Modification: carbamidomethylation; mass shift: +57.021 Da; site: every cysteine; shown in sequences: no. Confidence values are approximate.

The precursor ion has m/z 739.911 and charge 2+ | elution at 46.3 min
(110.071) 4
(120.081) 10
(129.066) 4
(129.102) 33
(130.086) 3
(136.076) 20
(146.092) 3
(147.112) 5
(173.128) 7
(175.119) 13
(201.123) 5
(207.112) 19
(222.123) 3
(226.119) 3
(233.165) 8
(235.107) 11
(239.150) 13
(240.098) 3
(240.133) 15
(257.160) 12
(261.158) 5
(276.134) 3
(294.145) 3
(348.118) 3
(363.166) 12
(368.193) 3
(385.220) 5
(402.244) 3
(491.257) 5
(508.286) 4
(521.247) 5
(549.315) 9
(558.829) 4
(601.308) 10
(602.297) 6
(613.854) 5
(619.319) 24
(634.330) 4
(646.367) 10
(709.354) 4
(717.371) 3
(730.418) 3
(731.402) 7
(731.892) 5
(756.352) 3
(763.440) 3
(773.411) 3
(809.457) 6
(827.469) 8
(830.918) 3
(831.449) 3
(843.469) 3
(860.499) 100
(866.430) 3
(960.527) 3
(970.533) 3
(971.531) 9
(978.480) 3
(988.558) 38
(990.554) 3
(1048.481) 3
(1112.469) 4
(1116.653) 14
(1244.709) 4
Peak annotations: y1+ +R at 175.119, y3+ +LN at 402.244, y4+ +F at 549.315, y6+ +TI at 763.440, y7+ +P at 860.499, y8+ +Q at 988.558, y9+ +K at 1116.653, y9++ at 558.829, y10+ +Q at 1244.709, b2+ +SF at 235.107, b3+ +Q at 363.166, b4+ +K at 491.257, b5+ +Q at 619.319, y3-NH3+ at 385.220, y7-NH3+ at 843.469, y8-NH3+ at 971.531, y10-H2O++ at 613.854, b5-H2O+ at 601.308, b5-NH3+ at 602.297, a2+ at 207.112, parent-NH3++ at 731.402, int QP at 226.119, int IF-CO at 233.165, int QK at 257.160, int IF at 261.158, int FQ at 276.134, Imm-F at 120.081
Leading candidate: SFQKQPTIFLNR (prob. 99%)
Modified residues: none | Matched intensity: 62% | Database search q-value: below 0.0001 | Observed mass: 1477.807 Da

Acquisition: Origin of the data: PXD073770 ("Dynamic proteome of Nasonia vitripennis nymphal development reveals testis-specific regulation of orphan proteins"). The sample analysed here came from Nasonia vitripennis. The peptides result from digestion with trypsin. Acquired on Q Exactive HF.